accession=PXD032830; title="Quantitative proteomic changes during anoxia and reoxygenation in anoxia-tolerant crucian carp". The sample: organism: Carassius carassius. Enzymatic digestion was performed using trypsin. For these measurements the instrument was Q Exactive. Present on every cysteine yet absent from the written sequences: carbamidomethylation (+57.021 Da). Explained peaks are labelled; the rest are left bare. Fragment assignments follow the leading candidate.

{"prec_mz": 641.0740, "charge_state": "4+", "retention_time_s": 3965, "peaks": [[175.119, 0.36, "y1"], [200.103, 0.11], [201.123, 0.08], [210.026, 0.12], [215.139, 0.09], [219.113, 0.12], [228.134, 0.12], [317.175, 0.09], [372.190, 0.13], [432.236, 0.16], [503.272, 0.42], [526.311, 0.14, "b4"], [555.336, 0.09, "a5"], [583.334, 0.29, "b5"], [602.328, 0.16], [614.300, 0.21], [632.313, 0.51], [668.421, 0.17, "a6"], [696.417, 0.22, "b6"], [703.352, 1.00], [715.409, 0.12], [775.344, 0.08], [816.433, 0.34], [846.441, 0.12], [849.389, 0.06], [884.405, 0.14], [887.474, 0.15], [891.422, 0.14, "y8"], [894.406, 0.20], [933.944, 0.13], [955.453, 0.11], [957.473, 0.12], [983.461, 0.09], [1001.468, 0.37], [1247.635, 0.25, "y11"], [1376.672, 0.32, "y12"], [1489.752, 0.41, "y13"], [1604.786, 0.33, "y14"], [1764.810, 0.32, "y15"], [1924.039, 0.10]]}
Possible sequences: {"RQIQGLTCDLESLRGSNESLER": "90%"}
Formula: C103H177N35O39S | Theoretical neutral mass: 2560.2664 Da | Mass error: +0.2 ppm | Share of listed intensity explained: 36% | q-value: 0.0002 | Residues the ladder does not order: R1-Q4, S12-R14, G15-E21